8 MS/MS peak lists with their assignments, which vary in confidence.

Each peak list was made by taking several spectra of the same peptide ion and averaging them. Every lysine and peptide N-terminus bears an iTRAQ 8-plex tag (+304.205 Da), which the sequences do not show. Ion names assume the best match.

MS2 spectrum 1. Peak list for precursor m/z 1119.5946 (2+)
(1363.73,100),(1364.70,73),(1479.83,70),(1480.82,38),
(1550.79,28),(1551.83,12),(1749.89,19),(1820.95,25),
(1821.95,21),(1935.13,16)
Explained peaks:
1363.73 y12
1479.83 b11
1480.82 b11 iso1
1550.79 b12
1820.95 y17
1821.95 y17 iso1
1749.89 y16
1551.83 b12 iso1
Candidates: {"LASLADLYVNDAFGTAHR": 0.90}
Molecular formula: C93[13C]7H156N27[15N]O30 | Matched intensity: 78%

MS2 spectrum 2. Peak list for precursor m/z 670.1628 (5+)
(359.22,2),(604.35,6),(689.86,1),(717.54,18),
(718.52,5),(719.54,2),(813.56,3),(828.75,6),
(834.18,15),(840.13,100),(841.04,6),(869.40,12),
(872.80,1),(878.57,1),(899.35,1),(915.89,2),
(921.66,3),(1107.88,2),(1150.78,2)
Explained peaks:
717.54 b4
869.40 y14-H2O++ or y14-NH3++
604.35 b3
828.75 y13++
718.52 b4 iso1
813.56 b5-NH3
921.66 y15++
359.22 b4++
Candidates: {"GLELIPSENFTSVSVMQAVGSVMTNK": 0.60}

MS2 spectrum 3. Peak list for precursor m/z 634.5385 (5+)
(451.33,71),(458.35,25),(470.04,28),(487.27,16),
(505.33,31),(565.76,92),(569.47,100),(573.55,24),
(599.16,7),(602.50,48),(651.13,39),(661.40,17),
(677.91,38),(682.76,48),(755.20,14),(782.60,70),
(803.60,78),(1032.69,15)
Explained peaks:
569.47 y8++
803.60 y13++
451.33 y1
782.60 b13++
505.33 b2
661.40 y10++
487.27 b2-H2O
Candidates: {"SINPDEAVAYGAAVQGAILSGEGNEK": 0.60}

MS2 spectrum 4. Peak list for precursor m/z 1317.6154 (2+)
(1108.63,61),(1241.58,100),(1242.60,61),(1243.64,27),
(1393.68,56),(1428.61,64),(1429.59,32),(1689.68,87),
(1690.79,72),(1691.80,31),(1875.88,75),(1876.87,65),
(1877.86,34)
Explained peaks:
1241.58 y11
1689.68 y15
1875.88 y16
1690.79 y15 iso1
1876.87 y16 iso1
1108.63 b6
1242.60 y11 iso1
1393.68 b9
Candidates: {"AFVHWYVGEGMEEGEFSEAR": 0.60}

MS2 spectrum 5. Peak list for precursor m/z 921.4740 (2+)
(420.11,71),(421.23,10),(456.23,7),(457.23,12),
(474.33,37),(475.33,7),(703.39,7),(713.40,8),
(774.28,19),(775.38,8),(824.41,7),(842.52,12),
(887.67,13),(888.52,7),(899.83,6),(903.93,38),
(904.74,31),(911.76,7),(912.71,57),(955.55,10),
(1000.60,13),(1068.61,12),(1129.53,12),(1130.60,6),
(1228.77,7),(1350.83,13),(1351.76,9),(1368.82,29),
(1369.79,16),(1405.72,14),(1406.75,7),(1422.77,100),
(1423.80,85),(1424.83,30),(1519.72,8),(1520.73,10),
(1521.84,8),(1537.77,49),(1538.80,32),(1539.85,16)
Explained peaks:
1422.77 y13
1423.80 y13 iso1
420.11 b1
912.71 p-H2O++
474.33 y4
1368.82 b10
774.28 y7
1369.79 b10 iso1
1405.72 y13-NH3
1350.83 b10-H2O
887.67 y8
1000.60 y9
1129.53 y10
842.52 b5
457.23 y4-NH3
1068.61 b7
421.23 b1 iso1
955.55 b6
713.40 b4
775.38 y7 iso1
888.52 y8 iso1
456.23 y4-H2O
1228.77 y11
1406.75 y13-NH3 iso1
824.41 b5-H2O
475.33 y4 iso1
703.39 y6
1130.60 y10 iso1
Candidates: {"N(+0.98)GHVEIIANDQGNR": 0.99}
Molecular formula: C69[13C]7H124N25[15N]O27 | Matched intensity: 71%

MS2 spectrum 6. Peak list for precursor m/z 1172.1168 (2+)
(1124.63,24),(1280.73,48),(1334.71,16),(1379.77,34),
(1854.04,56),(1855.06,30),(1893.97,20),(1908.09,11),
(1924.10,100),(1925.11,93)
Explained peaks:
1924.10 y14
1925.11 y14 iso1
1334.71 b10
Candidates: {"DAPMFVVGVNEHEYK": 0.60}

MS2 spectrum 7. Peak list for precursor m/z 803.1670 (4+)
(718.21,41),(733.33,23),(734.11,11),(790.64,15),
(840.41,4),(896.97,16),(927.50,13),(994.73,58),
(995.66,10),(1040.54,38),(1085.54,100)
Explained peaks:
1085.54 y17++
994.73 b15++
718.21 y11++
1040.54 b7
733.33 b11++
790.64 y12-H2O++
927.50 b6
840.41 b5
Candidates: {"SGEFDSLPEQAFYLVGNIDEATAK": 0.60}

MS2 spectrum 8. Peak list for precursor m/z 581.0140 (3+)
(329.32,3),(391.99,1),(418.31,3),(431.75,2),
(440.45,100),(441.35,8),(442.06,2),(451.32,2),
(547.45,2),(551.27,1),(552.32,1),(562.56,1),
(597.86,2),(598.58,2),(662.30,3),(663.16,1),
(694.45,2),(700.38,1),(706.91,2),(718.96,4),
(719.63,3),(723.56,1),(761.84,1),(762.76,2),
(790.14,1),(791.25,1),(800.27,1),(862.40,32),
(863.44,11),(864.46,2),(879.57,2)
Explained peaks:
440.45 y8++
862.40 b5
863.44 b5 iso1
418.31 b1
662.30 y12++
719.63 a4
329.32 y3
706.91 b10++
598.58 y5
Candidates: {"IESLDPALLRPGR": 0.99}
Molecular formula: C70[13C]7H133N22[15N]O22 | Matched intensity: 79%

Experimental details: The sample was obtained from Arabidopsis thaliana. These are CID spectra. Fragment tolerance: 0.5 m/z.